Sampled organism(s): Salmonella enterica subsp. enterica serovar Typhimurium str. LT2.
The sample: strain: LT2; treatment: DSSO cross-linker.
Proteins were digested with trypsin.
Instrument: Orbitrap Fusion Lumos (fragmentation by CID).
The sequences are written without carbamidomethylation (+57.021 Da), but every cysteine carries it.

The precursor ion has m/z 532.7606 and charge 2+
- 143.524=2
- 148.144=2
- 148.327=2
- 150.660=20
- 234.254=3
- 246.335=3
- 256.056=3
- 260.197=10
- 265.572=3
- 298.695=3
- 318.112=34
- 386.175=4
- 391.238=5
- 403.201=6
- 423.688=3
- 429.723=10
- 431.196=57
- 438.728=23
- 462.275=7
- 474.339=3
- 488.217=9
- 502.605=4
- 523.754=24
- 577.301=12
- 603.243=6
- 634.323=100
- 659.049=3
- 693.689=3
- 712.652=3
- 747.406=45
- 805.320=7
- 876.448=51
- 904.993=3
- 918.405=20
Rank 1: GMELGDAMLK
Confidence: almost certain, 99%
PTMs: none | Chemical formula: C44H77N11O15S2 | Mass error: +2.3 ppm | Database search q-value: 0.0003
Assignments:
260.20  y2
391.24  y3
462.28  y4
577.30  y5
634.32  y6
747.41  y7
876.45  y8
438.73  y8^2
318.11  b3
431.20  b4
488.22  b5
603.24  b6
805.32  b8
918.41  b9
429.72  y8-18^2
403.20  a4
523.75  p-18^2